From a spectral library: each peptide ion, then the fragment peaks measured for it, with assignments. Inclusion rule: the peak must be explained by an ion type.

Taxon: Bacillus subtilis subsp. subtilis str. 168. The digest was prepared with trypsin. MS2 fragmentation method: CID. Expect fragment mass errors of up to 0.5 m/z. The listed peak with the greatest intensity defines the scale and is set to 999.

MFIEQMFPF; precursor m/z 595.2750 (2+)
* 263.13 | 472 = y2+
* 279.19 | 22 = b2+
* 410.24 | 285 = y3+
* 521.21 | 55 = b4+
* 541.35 | 49 = y4+
* 649.32 | 87 = b5+
* 780.40 | 359 = b6+
* 798.53 | 31 = y6+
* 927.44 | 999 = b7+
* 928.34 | 23 = b7+ isotope
ID confidence: secure, 99%